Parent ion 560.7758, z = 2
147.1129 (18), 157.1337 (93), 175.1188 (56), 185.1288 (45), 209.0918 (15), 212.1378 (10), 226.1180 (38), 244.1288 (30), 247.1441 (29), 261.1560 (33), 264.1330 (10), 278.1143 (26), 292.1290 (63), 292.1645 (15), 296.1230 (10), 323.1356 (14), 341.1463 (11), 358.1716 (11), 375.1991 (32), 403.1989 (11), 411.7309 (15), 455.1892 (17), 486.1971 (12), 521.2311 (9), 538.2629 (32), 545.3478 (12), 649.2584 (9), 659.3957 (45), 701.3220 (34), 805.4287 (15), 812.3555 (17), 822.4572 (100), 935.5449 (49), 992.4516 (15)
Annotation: y1 +K 147.1129, y2 +N 261.1560, y3 +N 375.1991, y4 +Y 538.2629, y5 +Y 701.3220, y7 +YQ 992.4516, b2 +KY 292.1645, y2-NH3 244.1288, y3-NH3 358.1716, y4-NH3 521.2311, y6-NH3 812.3555, b3-NH3 403.1989
Hits: {"KYQYYNNK": 0.99}
Mods: none; Matched intensity: 27%; Bond coverage: 7 of 7; Protein's organism: Equus caballus; Observed mass: 1119.537 Da; Order taken from the database: none

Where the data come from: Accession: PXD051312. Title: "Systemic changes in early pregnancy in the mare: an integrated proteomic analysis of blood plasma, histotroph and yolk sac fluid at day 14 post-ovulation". Sample from Equus caballus. Enzyme used for proteolysis: trypsin. The data were collected using HCD fragmentation.